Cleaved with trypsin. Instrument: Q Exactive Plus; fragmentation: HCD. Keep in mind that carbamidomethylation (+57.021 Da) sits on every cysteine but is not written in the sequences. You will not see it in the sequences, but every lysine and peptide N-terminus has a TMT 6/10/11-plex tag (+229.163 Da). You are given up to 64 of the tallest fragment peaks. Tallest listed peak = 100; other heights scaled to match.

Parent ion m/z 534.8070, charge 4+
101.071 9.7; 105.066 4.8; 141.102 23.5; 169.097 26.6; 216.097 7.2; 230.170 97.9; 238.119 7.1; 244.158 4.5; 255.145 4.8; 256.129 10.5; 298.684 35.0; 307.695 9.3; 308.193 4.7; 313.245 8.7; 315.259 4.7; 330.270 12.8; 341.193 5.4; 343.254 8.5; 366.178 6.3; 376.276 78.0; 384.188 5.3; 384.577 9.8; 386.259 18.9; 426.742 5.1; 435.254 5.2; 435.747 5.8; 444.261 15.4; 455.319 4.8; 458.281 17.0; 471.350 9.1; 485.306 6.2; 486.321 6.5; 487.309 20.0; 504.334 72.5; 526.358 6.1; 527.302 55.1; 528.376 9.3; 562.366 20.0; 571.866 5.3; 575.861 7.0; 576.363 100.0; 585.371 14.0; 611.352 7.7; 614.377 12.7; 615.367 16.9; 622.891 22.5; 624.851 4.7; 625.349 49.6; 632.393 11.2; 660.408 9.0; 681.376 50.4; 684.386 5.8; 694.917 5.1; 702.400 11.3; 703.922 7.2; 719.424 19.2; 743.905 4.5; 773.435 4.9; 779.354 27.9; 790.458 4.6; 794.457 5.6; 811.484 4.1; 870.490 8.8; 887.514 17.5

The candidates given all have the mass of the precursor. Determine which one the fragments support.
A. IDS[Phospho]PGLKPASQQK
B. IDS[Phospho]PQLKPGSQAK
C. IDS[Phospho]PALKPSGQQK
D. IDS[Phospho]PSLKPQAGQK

A, that is, IDS[Phospho]PGLKPASQQK. b and y ions with a match: 12 for A, 4 for B, 5 for C and 5 for D.

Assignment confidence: 99%
Ions assigned: y1 at 376.276, y2 at 504.334, y3 at 632.393, y4 at 719.424, y5 at 790.458, y6 at 887.514, y6++ at 444.261, y7++ at 622.891, b1 at 343.254, b2 at 458.281, b5 at 779.354, b7++ at 625.349, y2-H2O at 486.321, y2-NH3 at 487.309, y2-NH3++ at 244.158, y3-NH3 at 615.367, y4-NH3 at 702.400, y5-NH3 at 773.435, y6-NH3 at 870.490, y6-H2O++ at 435.254, y6-NH3++ at 435.747, y7-NH3++ at 614.377, b3-H3PO4 at 527.302, b5-H3PO4 at 681.376, b6-H3PO4 at 794.457, b7-H3PO4++ at 576.363, b9-H3PO4++ at 660.408, b10-H3PO4++ at 703.922, b10-H2O++ at 743.905, a1 at 315.259, int. PA-CO at 141.102, int. PA at 169.097, int. SQ at 216.097, int. PAS-H2O at 238.119, int. PAS at 256.129, int. PASQ at 384.188, int. KP at 455.319, int. LK at 471.350, int. KPA at 526.358, immonium Q at 101.071, whole tag at 230.170